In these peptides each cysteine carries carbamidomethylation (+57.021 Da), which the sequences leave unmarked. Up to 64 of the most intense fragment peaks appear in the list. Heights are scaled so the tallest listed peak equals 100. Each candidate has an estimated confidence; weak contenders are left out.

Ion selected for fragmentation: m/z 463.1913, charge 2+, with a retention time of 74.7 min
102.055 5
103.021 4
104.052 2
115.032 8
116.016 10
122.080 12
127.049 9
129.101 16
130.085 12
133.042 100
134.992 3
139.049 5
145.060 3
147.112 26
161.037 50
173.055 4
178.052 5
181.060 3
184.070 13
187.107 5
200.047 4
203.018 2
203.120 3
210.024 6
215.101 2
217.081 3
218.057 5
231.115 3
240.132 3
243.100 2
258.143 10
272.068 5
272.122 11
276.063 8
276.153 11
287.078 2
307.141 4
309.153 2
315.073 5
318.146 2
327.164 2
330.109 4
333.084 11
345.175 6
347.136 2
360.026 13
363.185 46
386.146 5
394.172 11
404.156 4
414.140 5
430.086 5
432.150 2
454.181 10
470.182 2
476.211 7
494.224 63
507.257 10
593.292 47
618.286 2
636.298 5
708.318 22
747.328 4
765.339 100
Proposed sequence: CGDVMSEK
Conf.: near certain
Could also be: nothing close
Molecular formula: C35H60N10O15S2; Calculated monoisotopic mass: 924.3681 Da; Error: -0.1 ppm; Explained intensity: 72%; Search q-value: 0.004; Taxon: Vibrio cholerae; Precursor neutral mass: 924.368 Da; Specificity: one end was not made by the enzyme
Peak identities:
* 102.055 = imm(E)
* 104.052 = imm(M)
* 129.101 = y1-H2O
* 130.085 = y1-NH3
* 133.042 = a1
* 145.060 = internal GD-CO
* 147.112 = y1
* 173.055 = internal GD
* 187.107 = internal DV-CO
* 200.047 = b2-H2O
* 203.120 = internal VM-CO
* 215.101 = internal DV
* 217.081 = internal SE
* 218.057 = b2
* 231.115 = internal VM
* 258.143 = y2-H2O
* 272.122 = internal GDV
* 276.153 = y2
* 315.073 = b3-H2O
* 318.146 = internal VMS
* 333.084 = b3
* 345.175 = y3-H2O
* 363.185 = y3
* 404.156 = a4
* 414.140 = b4-H2O
* 432.150 = b4
* 454.181 = precursor-H2O++
* 476.211 = y4-H2O
* 494.224 = y4
* 593.292 = y5
* 708.318 = y6
* 747.328 = y7-H2O
* 765.339 = y7

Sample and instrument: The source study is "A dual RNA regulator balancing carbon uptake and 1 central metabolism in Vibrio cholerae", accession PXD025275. The sample analysed here came from Vibrio cholerae O1 biovar El Tor str. N16961. Sample details: material: cell lysate immunoprecipitate; genotype: wild type with SPA-tagged vcdP over-expression plasmid; treatment: anti-FLAG pull-down; medium: LB; time: mid-log phase. Enzyme used for proteolysis: trypsin. The instrument in this experiment was Q Exactive Plus; ions were fragmented by HCD.